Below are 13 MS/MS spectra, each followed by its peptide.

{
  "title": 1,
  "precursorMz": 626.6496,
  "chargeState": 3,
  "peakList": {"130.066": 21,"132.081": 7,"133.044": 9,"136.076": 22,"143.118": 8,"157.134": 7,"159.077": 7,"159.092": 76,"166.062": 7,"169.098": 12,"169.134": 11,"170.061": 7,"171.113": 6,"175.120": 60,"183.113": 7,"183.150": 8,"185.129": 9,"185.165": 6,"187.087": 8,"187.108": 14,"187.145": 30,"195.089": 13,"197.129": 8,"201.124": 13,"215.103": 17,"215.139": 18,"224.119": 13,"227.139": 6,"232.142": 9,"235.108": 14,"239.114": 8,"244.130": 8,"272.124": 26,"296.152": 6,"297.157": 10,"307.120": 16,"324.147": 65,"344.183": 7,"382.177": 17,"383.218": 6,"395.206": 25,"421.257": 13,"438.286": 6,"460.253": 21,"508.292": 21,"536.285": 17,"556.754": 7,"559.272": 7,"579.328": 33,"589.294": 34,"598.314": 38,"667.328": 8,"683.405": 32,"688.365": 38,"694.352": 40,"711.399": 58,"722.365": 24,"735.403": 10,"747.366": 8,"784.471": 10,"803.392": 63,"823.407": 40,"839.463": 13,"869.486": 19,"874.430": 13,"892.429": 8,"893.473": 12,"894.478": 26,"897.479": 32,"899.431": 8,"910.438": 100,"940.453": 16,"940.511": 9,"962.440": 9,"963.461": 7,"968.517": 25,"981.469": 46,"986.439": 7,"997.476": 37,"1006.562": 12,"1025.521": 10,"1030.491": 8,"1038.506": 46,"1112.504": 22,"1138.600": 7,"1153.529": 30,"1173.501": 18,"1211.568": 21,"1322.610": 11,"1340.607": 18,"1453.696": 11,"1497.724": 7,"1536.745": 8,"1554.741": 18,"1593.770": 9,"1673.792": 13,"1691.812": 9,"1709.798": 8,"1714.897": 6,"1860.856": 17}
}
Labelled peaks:
133.044,Imm-C(cam)
136.076,Imm-Y
159.092,Imm-W
175.120,y1
232.142,y2
395.206,y3
421.257,b4-NH3
438.286,b4
508.292,y4
579.328,y5
598.314,b5
683.405,a6
694.352,y6
711.399,b6
823.407,y7
869.486,a7
892.429,y8-H2O
897.479,b7
910.438,y8
963.461,y9-H2O
968.517,b8
981.469,y9
Best candidate: RPLAC(+57.02)LWASEDAIYGR
Reliability: very high
Elemental formula: C83H128N24O24S | Matched intensity: 38% | From protein: Enhanced intracellular survival protein (eis1, A0ABY3YVV7) | Taxon: Streptomyces rimosus | Observed mass: 1876.927 Da

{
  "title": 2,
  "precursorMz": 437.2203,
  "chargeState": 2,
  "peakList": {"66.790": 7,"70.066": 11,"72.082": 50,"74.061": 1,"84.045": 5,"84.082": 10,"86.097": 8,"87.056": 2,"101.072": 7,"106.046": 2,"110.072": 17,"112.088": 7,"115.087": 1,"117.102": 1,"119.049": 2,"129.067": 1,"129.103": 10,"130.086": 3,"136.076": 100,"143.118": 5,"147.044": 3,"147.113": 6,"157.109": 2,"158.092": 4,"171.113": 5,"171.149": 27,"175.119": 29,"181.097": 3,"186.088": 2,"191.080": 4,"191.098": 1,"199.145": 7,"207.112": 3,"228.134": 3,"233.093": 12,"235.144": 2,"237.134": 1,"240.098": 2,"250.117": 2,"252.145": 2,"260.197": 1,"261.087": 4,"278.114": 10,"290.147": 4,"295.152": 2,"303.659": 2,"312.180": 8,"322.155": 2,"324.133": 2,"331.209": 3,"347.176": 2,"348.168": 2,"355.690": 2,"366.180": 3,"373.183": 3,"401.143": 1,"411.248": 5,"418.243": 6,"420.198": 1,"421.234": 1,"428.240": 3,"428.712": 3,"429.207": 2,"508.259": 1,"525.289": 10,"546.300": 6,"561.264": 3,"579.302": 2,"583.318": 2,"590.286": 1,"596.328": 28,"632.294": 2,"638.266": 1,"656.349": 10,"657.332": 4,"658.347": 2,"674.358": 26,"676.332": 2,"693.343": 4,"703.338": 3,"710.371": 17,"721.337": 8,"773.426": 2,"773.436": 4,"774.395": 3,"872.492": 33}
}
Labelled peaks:
72.082,Imm-V
87.056,Imm-N
110.072,Imm-H
112.088,Imm-R-NH3
136.076,Imm-Y
157.109,y1-H2O
158.092,y1-NH3
175.119,y1
186.088,int NA
237.134,int VH
250.117,a2
261.087,b2-NH3
278.114,b2
295.152,y2-NH3
312.180,y2
347.176,y6-NH3 2+
355.690,y6 2+
411.248,y3
428.712,parent-NH3 2+
508.259,y4-NH3
525.289,y4
579.302,y5-NH3
596.328,y5
693.343,y6-NH3
710.371,y6
Best candidate: YNANVHR
Reliability: very high
Elemental formula: C37H56N14O11 | Matched intensity: 51% | From protein: cysteine desulfurase (csd, A0ABY3Z8R4) | Taxon: Streptomyces rimosus | Observed mass: 872.426 Da

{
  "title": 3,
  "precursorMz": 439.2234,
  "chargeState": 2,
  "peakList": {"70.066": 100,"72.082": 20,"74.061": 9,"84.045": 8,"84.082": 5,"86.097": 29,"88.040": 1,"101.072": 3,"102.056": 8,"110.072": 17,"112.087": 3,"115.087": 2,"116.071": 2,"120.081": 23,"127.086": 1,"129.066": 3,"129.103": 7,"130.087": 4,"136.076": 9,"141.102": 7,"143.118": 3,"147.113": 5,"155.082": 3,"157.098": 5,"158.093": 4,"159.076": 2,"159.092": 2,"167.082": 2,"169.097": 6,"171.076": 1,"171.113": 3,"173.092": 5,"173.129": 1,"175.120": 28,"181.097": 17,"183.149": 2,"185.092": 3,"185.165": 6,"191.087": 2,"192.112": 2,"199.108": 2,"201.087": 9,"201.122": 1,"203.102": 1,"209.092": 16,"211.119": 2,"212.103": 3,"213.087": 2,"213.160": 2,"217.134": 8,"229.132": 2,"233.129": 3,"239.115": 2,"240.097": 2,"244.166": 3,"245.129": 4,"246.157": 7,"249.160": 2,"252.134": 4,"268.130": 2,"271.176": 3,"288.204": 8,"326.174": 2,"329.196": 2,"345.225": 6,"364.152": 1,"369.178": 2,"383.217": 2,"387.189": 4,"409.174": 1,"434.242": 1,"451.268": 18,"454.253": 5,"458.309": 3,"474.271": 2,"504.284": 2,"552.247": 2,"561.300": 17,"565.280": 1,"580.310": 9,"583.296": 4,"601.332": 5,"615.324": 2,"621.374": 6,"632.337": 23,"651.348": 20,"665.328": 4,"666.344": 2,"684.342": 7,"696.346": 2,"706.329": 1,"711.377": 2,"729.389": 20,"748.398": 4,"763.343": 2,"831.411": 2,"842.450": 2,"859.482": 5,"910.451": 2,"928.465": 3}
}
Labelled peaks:
70.066,Imm-P
84.045,Imm-E-H2O
86.097,Imm-L/I
102.056,a1
112.087,Imm-R-NH3
136.076,Imm-Y
141.102,int PA-CO
158.093,y1-NH3
169.097,int PA
173.092,int AE-CO
175.120,y1
199.108,a2
201.087,int AE
209.092,b2-H2O
271.176,y2-NH3
288.204,y2
326.174,y5 2+
364.152,int AEY
409.174,b4-H2O
434.242,y3-NH3
451.268,y3
580.310,y4
651.348,y5
748.398,y6
Best candidate: EPAEYLR
Reliability: very high
Elemental formula: C39H60N10O13 | Matched intensity: 47% | From protein: Beta-hexosaminidase (exo I1, A0ABY3YZZ6) | Taxon: Streptomyces rimosus | Observed mass: 876.432 Da

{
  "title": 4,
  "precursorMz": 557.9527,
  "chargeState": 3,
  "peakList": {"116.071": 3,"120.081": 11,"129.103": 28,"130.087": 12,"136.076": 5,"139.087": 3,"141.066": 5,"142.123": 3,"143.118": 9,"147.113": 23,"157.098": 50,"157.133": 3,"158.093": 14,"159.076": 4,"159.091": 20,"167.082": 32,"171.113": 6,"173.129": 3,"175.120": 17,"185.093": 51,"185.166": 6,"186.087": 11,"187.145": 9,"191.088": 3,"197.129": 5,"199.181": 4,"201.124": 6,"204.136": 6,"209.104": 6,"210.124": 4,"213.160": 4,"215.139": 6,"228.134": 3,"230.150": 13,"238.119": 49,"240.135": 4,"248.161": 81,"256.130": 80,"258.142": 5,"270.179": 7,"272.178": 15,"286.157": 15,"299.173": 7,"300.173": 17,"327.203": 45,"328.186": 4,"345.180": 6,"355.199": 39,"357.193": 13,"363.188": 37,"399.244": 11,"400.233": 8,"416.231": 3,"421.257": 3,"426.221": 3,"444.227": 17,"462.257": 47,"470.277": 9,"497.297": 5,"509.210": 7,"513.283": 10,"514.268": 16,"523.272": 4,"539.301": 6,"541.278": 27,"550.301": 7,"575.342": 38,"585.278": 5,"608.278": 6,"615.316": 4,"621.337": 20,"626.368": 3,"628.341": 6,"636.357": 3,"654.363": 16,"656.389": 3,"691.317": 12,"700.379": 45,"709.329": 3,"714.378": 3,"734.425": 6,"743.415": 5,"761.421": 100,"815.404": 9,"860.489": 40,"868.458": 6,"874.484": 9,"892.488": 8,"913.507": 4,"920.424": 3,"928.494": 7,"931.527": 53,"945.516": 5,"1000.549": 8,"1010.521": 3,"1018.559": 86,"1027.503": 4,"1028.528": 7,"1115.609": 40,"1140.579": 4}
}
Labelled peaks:
120.081,Imm-F
158.093,y1-NH3
175.120,y1
209.104,b2
421.257,y3
509.210,b6
550.301,y4
608.278,b7
621.337,y5
691.317,b8-H2O
709.329,b8
734.425,y6
874.484,y8-H2O
892.488,y8
920.424,b11-H2O
945.516,y9-H2O
Best candidate: AHGGADVTAGTLAEVFR
Reliability: high
Elemental formula: C72H114N22O24 | Matched intensity: 9% | From protein: Dibenzothiophene monooxygenase (soxC3, A0ABY3ZHL3) | Taxon: Streptomyces rimosus | Observed mass: 1670.836 Da

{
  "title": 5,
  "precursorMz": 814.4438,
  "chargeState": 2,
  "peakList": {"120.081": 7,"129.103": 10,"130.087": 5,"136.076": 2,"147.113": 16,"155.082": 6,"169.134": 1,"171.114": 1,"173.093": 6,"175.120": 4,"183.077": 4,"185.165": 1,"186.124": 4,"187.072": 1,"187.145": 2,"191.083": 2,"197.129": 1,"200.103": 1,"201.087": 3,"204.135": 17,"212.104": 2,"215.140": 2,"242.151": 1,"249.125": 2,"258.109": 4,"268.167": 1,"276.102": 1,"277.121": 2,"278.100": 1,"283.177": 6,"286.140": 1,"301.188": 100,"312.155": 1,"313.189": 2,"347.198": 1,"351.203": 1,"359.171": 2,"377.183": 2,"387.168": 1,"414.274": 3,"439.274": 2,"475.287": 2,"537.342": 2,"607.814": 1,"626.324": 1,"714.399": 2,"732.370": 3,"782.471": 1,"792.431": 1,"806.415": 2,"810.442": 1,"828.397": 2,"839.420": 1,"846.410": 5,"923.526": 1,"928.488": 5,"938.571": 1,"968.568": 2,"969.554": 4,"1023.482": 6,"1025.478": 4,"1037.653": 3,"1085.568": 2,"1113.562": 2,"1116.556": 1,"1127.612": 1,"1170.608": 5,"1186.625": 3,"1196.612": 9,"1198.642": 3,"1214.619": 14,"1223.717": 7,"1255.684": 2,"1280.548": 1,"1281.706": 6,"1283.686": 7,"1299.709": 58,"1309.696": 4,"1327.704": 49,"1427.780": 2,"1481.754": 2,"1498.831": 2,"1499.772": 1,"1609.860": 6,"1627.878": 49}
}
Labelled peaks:
120.081,Imm-F
129.103,y1-H2O
130.087,y1-NH3
147.113,y1
155.082,int PG
171.114,int GL
173.093,a2
183.077,b2-H2O
186.124,y2-H2O
187.072,int GE
187.145,int LT-CO
197.129,int LT-H2O
201.087,b2
204.135,y2
215.140,int LT
258.109,b3
268.167,int PGL
283.177,y3-H2O
286.140,int GEV
301.188,y3
387.168,b4-H2O
414.274,y4
607.814,b12 2+
714.399,y14 2+
782.471,y8
828.397,b8-H2O
846.410,b8
938.571,y9
1037.653,y10
1113.562,b11
1186.625,a12
1196.612,b12-H2O
1214.619,b12
1223.717,y12
1299.709,a13
1309.696,b13-H2O
1327.704,b13
1427.780,y14
1481.754,b15
1498.831,y15
1627.878,parent
Best candidate: EAGFGEVRPGLTIPGK
Reliability: very high
Elemental formula: C73H118N20O22 | Matched intensity: 81% | From protein: Acyl-CoA dehydrogenase (mmgC6, A0ABY3YV87) | Taxon: Streptomyces rimosus | Observed mass: 1626.873 Da

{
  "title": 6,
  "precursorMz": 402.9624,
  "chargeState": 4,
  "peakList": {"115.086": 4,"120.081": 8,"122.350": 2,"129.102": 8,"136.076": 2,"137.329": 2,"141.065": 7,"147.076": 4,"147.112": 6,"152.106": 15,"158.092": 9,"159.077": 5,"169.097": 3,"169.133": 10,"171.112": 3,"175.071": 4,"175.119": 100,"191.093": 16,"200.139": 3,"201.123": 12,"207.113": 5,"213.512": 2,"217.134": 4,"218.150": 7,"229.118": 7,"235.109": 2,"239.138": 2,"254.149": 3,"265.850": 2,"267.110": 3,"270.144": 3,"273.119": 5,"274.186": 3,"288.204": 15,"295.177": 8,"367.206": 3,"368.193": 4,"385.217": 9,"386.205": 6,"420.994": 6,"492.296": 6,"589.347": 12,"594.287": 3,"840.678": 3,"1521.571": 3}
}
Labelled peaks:
120.081,Imm-F
158.092,y1-NH3
159.077,a2
171.112,int AV
175.119,y1
201.123,int DL-CO
229.118,int DL
267.110,int HE
274.186,y2
295.177,y5 2+
492.296,y4
589.347,y5
Best candidate: ADLVHEFAHPFAVR
Reliability: high
Elemental formula: C75H109N21O19 | Matched intensity: 50% | From protein: Cytochrome P450 107B1 (SRIMR7_04880, A0ABY3YU48) | Taxon: Streptomyces rimosus | Observed mass: 1607.820 Da

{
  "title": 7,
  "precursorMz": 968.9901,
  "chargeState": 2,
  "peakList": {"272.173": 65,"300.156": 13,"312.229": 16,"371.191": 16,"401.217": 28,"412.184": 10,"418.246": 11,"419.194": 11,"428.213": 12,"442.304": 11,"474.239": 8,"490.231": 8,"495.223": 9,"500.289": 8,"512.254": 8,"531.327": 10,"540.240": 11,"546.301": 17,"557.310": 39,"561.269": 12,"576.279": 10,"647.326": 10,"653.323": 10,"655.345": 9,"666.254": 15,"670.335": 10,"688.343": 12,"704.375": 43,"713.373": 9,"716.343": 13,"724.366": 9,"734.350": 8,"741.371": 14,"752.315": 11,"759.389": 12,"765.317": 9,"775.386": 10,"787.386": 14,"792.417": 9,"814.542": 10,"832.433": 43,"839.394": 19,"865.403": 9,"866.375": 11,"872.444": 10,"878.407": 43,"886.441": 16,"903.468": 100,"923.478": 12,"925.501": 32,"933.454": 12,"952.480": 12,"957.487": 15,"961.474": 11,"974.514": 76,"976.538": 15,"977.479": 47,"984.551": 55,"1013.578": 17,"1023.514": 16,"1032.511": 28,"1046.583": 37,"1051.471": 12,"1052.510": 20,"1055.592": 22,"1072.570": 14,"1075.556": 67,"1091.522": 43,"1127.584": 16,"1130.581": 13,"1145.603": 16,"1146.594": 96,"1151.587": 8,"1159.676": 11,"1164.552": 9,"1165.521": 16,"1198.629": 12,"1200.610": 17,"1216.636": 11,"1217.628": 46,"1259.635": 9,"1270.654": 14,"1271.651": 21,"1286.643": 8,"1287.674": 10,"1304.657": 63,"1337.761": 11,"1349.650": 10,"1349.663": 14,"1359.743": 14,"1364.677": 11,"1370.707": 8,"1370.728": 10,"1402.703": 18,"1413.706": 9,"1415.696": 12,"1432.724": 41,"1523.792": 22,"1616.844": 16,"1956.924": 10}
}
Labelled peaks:
371.191,y4-NH3
576.279,b6
716.343,b8-H2O
734.350,b8
886.441,b10-H2O
957.487,b11-H2O
1032.511,b12
1127.584,b13-H2O
1145.603,b13
1198.629,b14-H2O
1216.636,b14
1270.654,b15-NH3
1271.651,b15-NH3 13C
1287.674,b15
1402.703,b16
Best candidate: AVGQGYASGLAGIAADFGVNV
Reliability: high
Elemental formula: C86H133N23O28 | Matched intensity: 11% | From protein: General stress protein 16U (yceD7, A0ABY3Z3W7) | Taxon: Streptomyces rimosus | Observed mass: 1935.966 Da

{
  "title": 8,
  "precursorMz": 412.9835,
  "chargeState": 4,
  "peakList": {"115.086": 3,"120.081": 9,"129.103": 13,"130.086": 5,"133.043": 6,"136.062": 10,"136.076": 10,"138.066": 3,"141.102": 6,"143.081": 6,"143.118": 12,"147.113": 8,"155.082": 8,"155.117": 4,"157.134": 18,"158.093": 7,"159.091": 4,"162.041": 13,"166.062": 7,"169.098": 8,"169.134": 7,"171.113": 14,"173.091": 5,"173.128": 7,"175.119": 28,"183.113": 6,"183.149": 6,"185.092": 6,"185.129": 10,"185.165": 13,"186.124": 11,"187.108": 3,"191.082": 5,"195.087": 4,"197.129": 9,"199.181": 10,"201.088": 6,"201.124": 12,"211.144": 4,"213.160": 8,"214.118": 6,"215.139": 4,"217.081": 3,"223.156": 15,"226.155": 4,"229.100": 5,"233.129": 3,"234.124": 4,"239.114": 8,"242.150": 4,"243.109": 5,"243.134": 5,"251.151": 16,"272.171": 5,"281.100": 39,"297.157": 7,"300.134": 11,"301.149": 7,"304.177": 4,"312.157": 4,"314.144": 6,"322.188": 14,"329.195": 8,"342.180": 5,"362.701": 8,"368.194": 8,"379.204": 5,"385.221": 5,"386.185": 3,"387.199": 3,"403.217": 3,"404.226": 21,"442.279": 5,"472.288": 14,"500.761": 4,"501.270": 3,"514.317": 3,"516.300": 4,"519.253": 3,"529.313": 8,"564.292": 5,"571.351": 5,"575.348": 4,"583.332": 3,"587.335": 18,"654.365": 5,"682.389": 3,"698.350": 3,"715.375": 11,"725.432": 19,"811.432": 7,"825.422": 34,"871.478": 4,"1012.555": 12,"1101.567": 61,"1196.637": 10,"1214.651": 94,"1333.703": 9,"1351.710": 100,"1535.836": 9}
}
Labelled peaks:
157.134,a2
158.093,y1-NH3
175.119,y1
185.129,b2
301.149,y6-NH3 2+
312.157,int PVD
322.188,int ALH
387.199,y4-NH3
404.226,y4
500.761,y9 2+
516.300,b9 2+
519.253,y5
698.350,y7-NH3
715.375,y7
871.478,y8
1101.567,y10
1196.637,y11-H2O
1214.651,y11
1333.703,y12-H2O
1351.710,y12
1535.836,y14
Best candidate: IALHLTERPVDAASR
Reliability: very high
Elemental formula: C71H121N23O22 | Matched intensity: 41% | From protein: Alkanesulfonate monooxygenase (ssuD1, A0ABY3YTL3) | Taxon: Streptomyces rimosus | Observed mass: 1647.905 Da

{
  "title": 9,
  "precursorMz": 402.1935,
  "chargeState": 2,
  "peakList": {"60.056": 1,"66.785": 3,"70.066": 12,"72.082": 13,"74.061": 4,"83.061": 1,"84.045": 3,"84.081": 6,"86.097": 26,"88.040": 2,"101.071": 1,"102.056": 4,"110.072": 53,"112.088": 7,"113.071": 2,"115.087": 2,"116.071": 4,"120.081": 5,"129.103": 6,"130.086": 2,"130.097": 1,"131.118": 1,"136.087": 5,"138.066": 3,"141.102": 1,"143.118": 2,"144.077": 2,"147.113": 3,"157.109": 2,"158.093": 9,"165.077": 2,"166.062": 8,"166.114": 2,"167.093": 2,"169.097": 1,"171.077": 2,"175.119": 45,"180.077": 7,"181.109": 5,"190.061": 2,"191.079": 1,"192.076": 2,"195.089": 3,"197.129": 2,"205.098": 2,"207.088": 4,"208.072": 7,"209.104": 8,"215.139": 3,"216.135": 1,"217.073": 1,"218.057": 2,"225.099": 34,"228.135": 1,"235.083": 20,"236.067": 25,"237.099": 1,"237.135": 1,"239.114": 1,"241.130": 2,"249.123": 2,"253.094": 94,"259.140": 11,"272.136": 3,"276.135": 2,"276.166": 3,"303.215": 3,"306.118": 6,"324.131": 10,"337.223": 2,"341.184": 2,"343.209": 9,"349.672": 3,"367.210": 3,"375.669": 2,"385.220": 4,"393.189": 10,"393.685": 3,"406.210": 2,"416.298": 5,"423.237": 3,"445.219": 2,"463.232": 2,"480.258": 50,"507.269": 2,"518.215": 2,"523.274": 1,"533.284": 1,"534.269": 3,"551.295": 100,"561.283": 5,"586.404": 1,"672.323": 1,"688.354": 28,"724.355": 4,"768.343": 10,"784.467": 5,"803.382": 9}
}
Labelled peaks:
74.061,Imm-T
88.040,a1
110.072,Imm-H
112.088,Imm-R-NH3
120.081,Imm-F
157.109,y1-H2O
158.093,y1-NH3
175.119,y1
181.109,int HA-CO
191.079,b4 2+
205.098,int GF
209.104,int HA
225.099,a2
235.083,b2-H2O
249.123,int FT
253.094,b2
259.140,y2-NH3
276.135,int AGF
276.166,y2
306.118,b3-H2O
324.131,b3
393.189,parent-H2O 2+
393.685,parent-NH3 2+
406.210,y3-NH3
423.237,y3
463.232,y4-NH3
480.258,y4
533.284,y5-H2O
534.269,y5-NH3
551.295,y5
688.354,y6
803.382,parent
Best candidate: DHAGFTR
Reliability: very high
Elemental formula: C34H50N12O11 | Matched intensity: 68% | From protein: beta-N-acetylhexosaminidase (exo I2, A0ABY3Z5X8) | Taxon: Streptomyces rimosus | Observed mass: 802.372 Da

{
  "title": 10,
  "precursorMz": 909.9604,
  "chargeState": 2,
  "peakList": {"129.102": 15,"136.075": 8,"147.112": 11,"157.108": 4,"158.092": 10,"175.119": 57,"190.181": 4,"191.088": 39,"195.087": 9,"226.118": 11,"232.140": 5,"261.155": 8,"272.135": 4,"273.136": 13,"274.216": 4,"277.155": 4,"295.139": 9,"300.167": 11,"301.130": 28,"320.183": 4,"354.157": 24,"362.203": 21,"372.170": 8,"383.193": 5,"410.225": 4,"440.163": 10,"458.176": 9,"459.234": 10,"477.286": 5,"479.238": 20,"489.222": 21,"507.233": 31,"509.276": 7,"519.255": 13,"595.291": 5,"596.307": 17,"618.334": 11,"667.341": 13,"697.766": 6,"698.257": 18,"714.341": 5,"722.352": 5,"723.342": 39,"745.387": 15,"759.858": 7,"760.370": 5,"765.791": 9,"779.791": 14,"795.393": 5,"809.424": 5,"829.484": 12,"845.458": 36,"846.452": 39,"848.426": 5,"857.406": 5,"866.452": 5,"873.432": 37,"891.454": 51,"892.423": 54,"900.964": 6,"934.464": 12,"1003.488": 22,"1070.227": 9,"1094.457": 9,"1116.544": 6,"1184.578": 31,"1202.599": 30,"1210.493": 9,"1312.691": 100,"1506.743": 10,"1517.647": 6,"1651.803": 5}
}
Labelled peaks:
157.108,y1-H2O
158.092,y1-NH3
175.119,y1
232.140,y2
295.139,b3-H2O
479.238,a5
489.222,b5-H2O
507.233,b5
519.255,y5
745.387,y15-NH3 2+
866.452,y17 2+
900.964,parent-H2O 2+
1003.488,y10
1116.544,y11
1312.691,y13
1506.743,y15
Best candidate: SPQGHPVIIQAGDSAEGR
Reliability: high
Elemental formula: C76H123N25O27 | Matched intensity: 30% | From protein: Nitrilotriacetate monooxygenase component A (ntaA2, A0ABY3ZBU1) | Taxon: Streptomyces rimosus | Observed mass: 1817.906 Da

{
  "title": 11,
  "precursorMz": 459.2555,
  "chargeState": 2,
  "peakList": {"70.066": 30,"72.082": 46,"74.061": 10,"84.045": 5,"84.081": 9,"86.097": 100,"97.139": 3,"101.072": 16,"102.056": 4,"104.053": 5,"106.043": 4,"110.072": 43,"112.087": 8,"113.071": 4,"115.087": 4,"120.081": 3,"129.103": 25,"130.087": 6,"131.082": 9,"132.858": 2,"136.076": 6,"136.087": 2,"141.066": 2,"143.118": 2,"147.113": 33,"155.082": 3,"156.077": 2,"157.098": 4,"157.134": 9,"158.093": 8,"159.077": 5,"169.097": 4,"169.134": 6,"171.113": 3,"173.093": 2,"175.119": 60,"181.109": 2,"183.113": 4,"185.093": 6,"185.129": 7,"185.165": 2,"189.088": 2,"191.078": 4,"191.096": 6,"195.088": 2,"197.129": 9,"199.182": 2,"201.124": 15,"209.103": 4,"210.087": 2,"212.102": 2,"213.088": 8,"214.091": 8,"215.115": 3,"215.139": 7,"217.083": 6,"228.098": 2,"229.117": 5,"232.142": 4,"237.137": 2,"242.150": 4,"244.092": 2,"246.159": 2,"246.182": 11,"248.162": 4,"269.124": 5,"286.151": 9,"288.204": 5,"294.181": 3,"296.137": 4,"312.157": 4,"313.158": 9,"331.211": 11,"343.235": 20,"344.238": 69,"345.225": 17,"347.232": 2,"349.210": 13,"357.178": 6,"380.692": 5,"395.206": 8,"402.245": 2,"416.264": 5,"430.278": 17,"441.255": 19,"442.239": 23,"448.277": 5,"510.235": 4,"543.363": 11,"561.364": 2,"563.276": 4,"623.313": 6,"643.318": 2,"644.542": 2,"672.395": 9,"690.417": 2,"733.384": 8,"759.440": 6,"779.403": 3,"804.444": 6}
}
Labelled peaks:
72.082,Imm-V
74.061,Imm-T
84.045,Imm-E-H2O
86.097,Imm-L/I
102.056,Imm-E
112.087,Imm-R-NH3
131.082,a2
141.066,b2-H2O
158.093,y1-NH3
159.077,b2
175.119,y1
215.115,y2-NH3
228.098,b3-H2O
232.142,y2
331.211,y3
430.278,y4
543.363,y5
759.440,y7
Best candidate: GTSELVVGR
Reliability: very high
Elemental formula: C38H68N12O14 | Matched intensity: 33% | From protein: TrmH family tRNA/rRNA methyltransferase (SRIMR7_16350, A0ABY3Z2I3) | Taxon: Streptomyces rimosus | Observed mass: 916.496 Da

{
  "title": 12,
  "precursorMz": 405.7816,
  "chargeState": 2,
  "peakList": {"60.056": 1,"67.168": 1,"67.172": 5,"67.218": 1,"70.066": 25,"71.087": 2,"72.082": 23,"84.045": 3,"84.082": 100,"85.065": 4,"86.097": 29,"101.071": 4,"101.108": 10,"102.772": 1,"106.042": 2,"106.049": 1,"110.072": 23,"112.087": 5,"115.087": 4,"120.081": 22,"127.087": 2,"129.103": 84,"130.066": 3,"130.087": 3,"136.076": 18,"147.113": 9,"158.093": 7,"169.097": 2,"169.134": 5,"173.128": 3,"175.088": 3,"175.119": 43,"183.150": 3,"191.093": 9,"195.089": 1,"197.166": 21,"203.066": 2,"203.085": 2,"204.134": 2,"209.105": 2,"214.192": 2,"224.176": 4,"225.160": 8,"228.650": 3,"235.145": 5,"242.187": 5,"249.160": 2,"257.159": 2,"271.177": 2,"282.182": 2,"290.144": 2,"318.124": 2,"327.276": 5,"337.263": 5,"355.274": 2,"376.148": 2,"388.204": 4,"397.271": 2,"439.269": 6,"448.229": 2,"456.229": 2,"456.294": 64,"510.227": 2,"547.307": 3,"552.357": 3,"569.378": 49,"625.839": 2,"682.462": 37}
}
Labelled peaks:
70.066,Imm-P
84.082,Imm-K-NH3
86.097,Imm-L/I
101.108,a1
112.087,Imm-R-NH3
158.093,y1-NH3
169.097,int PA
175.119,y1
214.192,a2
224.176,b2-H2O
225.160,b2-NH3
228.650,y4 2+
242.187,b2
271.177,y2-NH3
282.182,int LPA
327.276,a3
337.263,b3-H2O
355.274,b3
397.271,parent-NH3 2+
439.269,y4-NH3
456.294,y4
552.357,y5-NH3
569.378,y5
682.462,y6
Best candidate: KLLPALR
Reliability: high
Elemental formula: C38H71N11O8 | Matched intensity: 59% | From protein: F420-dependent glucose-6-phosphate dehydrogenase (fgd2, A0ABY3YS27) | Taxon: Streptomyces rimosus | Observed mass: 809.549 Da

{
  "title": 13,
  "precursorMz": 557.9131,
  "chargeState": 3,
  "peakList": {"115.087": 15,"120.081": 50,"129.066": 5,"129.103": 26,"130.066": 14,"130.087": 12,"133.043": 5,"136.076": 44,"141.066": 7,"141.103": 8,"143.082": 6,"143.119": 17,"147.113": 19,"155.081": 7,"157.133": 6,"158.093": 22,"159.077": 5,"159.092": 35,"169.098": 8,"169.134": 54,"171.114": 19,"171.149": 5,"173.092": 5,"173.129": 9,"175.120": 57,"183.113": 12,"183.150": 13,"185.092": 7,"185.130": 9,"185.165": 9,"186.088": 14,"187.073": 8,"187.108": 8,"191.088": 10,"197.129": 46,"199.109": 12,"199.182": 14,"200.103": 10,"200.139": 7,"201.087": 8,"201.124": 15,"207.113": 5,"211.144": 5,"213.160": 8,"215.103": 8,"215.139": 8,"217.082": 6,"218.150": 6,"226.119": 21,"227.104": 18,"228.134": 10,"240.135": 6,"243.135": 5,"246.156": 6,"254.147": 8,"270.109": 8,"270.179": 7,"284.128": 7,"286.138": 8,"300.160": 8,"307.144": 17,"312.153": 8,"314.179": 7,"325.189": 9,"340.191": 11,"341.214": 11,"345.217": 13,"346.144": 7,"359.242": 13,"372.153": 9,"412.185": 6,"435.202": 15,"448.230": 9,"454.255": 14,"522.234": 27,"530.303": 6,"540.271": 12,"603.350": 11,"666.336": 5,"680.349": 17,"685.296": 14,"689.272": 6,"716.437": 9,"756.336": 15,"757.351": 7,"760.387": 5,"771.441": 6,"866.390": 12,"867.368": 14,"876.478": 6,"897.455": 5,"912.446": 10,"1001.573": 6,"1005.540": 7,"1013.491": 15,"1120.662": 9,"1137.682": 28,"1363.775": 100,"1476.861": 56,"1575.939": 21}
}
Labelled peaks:
129.103,y1-H2O
130.087,y1-NH3
133.043,Imm-C(cam)
136.076,Imm-Y
147.113,y1
158.093,a2
159.092,Imm-W
186.088,b2
307.144,y2
435.202,y4
522.234,y5
685.296,y6
689.272,b6
756.336,y7
866.390,y8-H2O
867.368,y8-NH3
Best candidate: NAMDAWVQAYSGAC(+57.02)K
Reliability: very high
Elemental formula: C71H106N20O23S2 | Matched intensity: 21% | From protein: Phosphate-binding protein (pstS1, A0ABY3Z5U7) | Taxon: Streptomyces rimosus | Observed mass: 1670.717 Da

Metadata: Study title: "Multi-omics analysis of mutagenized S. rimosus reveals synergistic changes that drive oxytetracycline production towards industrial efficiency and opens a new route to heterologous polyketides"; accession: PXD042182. Taxon: Streptomyces rimosus subsp. rimosus. The enzyme used for digestion was trypsin. Which instrument? Q Exactive HF. Processing: isotope clusters collapsed and converted to charge 1; other peaks left as measured.